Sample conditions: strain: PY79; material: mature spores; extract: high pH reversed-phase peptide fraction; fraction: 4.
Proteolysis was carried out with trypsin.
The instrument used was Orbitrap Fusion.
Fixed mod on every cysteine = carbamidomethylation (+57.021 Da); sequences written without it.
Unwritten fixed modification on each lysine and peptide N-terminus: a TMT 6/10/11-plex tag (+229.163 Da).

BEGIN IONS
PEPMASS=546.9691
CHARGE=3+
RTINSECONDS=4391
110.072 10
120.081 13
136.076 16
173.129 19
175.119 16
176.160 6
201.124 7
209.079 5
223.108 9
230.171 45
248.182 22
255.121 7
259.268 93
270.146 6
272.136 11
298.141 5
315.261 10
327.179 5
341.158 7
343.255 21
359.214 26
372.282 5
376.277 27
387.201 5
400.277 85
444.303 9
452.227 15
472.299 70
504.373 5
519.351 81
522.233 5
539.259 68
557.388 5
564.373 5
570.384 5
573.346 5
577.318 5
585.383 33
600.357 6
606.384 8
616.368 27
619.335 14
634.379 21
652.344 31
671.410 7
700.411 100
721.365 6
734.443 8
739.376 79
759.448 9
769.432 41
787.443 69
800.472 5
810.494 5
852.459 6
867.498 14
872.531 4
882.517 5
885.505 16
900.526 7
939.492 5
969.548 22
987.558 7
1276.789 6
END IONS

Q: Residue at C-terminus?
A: Arginine (R).

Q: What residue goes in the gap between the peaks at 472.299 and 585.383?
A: Between the peaks lies a gap of 113.084, matching leucine or isoleucine (L/I), for which the residue mass is 113.084.

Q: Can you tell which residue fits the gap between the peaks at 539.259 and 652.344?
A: The gap comes to 113.085. The residue that fits is leucine or isoleucine (L/I), residue mass 113.084.

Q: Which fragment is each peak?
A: 175.119: y1 +R, 452.227: y3 +YN, 539.259: y4 +S, 652.344: y5 +L, 739.376: y6 +S, 852.459: y7 +L, 939.492: y8 +S, 359.214: b1 +E, 472.299: b2 +L, 585.383: b3 +I, 700.411: b4 +D, 787.443: b5 +S, 900.526: b6 +L, 987.558: b7 +S, 272.136: y2-NH3, 522.233: y4-NH3, 721.365: y6-H2O, 769.432: b5-H2O, 882.517: b6-H2O, 969.548: b7-H2O, 444.303: a2, 557.388: a3, 759.448: a5, 872.531: a6, 173.129: internal-SL-CO, 201.124: internal-SL, 136.076: Imm-Y, 230.171: whole tag

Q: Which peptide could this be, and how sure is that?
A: ELIDSLSLSYNR - very strong, 99%

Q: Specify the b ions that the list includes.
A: b1, b2, b3, b4, b5, b6 and b7.

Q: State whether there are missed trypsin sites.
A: It has none.

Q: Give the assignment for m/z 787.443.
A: It is b5 at m/z 787.443: the first 5 residues (ELIDS), charge 1+.